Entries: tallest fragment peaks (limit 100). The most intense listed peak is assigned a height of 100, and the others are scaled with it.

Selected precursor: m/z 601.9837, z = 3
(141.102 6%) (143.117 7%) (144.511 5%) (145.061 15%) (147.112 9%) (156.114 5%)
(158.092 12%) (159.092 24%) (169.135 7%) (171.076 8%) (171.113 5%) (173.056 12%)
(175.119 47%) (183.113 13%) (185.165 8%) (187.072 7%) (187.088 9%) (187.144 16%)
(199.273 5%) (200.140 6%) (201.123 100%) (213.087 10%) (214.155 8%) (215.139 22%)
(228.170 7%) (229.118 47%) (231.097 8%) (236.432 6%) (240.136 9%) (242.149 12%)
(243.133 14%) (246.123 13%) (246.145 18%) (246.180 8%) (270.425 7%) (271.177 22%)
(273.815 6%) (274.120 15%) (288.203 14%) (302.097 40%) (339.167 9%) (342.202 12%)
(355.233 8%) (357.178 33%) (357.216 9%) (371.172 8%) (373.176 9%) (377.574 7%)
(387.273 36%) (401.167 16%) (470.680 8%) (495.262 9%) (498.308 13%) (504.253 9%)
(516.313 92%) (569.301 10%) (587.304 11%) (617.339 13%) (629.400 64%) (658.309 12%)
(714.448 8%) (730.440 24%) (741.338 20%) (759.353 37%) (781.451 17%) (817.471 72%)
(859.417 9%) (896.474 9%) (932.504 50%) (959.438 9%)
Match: N(+0.98)GEVKETIDSTLEVLR - 0.98
PTMs: deamidation on N1 | Monoisotopic mass: 1802.9262 Da | Precursor error: +1.7 ppm | Cleavages seen: 13 of 15 | Protein match: MMS19 nucleotide excision repair protein (MMYC01_209383, A0A175VRK3) | Stretches of unproven order: N1-G2, K5-E6
Ion assignments:
y1+: 175.119
y2+: 288.203
y3+: 387.273
y4+: 516.313
y5+: 629.400
y6+: 730.440
y7+: 817.471
y8+: 932.504
b2+: 173.056
b3+: 302.097
b4+: 401.167
b6+: 658.309
b7+: 759.353
y1-NH3+: 158.092
y2-NH3+: 271.177
y4-H2O+: 498.308
y6-NH3++: 357.216
b7-H2O+: 741.338
b7-H2O++: 371.172
a2+: 145.061
internal GE: 187.072
internal TI-CO: 187.144
internal EV-CO: 201.123
internal ET-H2O: 213.087
internal TI: 215.139
internal VK: 228.170
internal EV: 229.118
internal ET: 231.097
internal LE: 243.133
internal LEV: 342.202

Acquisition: The sample originates from Madurella mycetomatis. Recorded for this sample: strain: MM55; material: mycelia; treatment: iron limitation; time: 7 days; medium: iron-deplete yeast nitrogen base with glucose and glutamine, pH 6.5; extract: SDS lysate, FASP tryptic digest. The digestion used trypsin. Precursors were fragmented using HCD; instrument: Q Exactive.